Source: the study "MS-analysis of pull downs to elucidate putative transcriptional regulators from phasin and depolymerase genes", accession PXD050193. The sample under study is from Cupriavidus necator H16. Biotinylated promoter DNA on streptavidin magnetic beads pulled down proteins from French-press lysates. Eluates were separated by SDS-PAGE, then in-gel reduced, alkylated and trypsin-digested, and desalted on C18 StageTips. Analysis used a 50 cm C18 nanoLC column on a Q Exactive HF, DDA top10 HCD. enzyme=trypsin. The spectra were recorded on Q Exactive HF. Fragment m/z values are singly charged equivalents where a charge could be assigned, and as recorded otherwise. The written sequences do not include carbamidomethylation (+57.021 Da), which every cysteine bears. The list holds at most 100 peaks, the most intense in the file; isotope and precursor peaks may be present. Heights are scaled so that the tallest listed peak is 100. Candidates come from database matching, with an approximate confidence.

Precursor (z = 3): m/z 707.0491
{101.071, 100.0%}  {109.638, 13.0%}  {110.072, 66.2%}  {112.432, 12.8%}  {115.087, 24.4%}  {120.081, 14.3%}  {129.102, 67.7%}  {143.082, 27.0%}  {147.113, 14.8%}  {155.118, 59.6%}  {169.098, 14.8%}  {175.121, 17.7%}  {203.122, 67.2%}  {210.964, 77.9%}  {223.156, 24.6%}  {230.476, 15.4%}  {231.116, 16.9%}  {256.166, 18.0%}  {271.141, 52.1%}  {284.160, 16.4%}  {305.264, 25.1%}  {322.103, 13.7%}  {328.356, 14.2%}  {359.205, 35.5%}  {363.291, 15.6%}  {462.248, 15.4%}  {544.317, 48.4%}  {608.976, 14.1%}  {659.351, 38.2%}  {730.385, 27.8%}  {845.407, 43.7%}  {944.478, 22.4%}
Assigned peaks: 175.121 [y1], 359.205 [y3], 544.317 [y5], 659.351 [y6], 730.385 [y7], 845.407 [y8], 944.478 [y9], 231.116 [b2], 203.122 [a2], 110.072 [immonium H]
Suggested sequence: VMPLHISNVALVDAN(+0.98)GKPSR [strong]
Calculated monoisotopic mass: 2118.1256 Da
Precursor error: -0.0 ppm
Matched intensity: 37%
Bond coverage: 8 of 19
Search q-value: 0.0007
Protein match: Large ribosomal subunit protein uL24 (rplX, Q0K630)
Location: 60-79
Precursor neutral mass: 2118.125 Da
Order not fixed by the main ion series: V1-M2, P3-L11, G16-K17, P18-S19